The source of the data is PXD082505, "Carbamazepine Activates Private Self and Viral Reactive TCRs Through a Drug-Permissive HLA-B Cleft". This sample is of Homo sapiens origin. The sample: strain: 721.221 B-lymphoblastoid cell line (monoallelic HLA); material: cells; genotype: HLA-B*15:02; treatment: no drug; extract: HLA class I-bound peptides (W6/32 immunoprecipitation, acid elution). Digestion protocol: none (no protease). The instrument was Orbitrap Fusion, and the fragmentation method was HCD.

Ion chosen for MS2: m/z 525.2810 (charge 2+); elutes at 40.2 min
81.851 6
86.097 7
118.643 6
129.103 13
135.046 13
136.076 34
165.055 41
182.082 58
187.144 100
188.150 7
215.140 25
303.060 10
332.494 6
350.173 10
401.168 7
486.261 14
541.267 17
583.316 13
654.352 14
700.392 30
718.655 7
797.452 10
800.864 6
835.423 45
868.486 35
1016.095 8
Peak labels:
| m/z | ion |
|---|---|
| 182.082 | y1+ +Y |
| 350.173 | y3+ +PA |
| 835.423 | y7+ |
| 215.140 | b2+ +TL |
| 700.392 | b6+ |
| 797.452 | b7+ +P |
| 868.486 | b8+ +A |
| 187.144 | a2+ |
| 486.261 | internal LKED |
| 86.097 | imm L/I |
| 136.076 | imm Y |
| 188.150 | a2+ isotope |
Leading candidate: TLLKEDPAY
Match probability: 0.98
Also possible: nothing close
Molecular formula: C48H76N10O16
Calculated mass: 1048.5441 Da
Precursor mass error: +3.2 ppm
Intensity explained: 69%
Bonds covered: 4 of 8
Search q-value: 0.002
Protein match: SURP and G-patch domain-containing protein 2 (SUGP2, Q8IX01)
Species: Homo sapiens
Precursor neutral mass: 1048.547 Da
Order taken from the database: T1-L2, L3-D6